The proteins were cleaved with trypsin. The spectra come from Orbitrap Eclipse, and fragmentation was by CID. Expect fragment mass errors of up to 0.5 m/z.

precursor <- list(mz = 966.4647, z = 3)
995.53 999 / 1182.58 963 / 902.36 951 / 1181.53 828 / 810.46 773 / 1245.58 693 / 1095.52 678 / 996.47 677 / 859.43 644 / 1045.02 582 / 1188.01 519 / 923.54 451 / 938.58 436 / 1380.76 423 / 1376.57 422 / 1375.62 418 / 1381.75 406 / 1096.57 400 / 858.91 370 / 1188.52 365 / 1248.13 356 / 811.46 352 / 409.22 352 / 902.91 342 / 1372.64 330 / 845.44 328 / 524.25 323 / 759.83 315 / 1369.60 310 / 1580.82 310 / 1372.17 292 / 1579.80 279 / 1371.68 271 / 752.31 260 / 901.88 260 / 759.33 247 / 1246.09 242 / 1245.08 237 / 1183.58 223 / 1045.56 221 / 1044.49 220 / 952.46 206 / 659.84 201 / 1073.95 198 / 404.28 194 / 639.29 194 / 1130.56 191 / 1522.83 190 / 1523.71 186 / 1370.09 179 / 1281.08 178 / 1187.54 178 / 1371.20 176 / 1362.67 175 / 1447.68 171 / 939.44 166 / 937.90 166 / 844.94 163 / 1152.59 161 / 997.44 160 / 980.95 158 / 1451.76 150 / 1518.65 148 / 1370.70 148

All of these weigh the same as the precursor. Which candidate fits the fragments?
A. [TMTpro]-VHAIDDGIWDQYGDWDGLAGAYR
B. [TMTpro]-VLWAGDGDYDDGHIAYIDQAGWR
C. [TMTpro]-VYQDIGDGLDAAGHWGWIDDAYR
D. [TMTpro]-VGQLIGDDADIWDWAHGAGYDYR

C fits best. b and y ions with a match: 7 for A, 2 for B, 29 for C and 3 for D.

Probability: 0.99
Peak annotations: y8 at 995.53; y16(2+) at 902.36; y9 at 1181.53; b4 at 810.46; b20(2+) at 1245.58; b7 at 1095.52; y8 isotope at 996.47; b14(2+) at 859.43; b19(2+) at 1188.01; b5 at 923.54; y7 at 938.58; b10 at 1380.76; y11 isotope at 1376.57; y11 at 1375.62; b10 isotope at 1381.75; b7 isotope at 1096.57; b4 isotope at 811.46; y3 at 409.22; y4 at 524.25; y13(2+) at 759.83; b13 isotope at 1580.82; b13 at 1579.80; y6 at 752.31; y19(2+) at 1044.49; b15(2+) at 952.46; y10(2+) at 659.84; b17(2+) at 1073.95; b1 at 404.28; y5 at 639.29; b18(2+) at 1130.56; b12 at 1522.83; b12 isotope at 1523.71; b21(2+) at 1281.08; y7 isotope at 939.44; b8 at 1152.59; b16(2+) at 980.95; b11 at 1451.76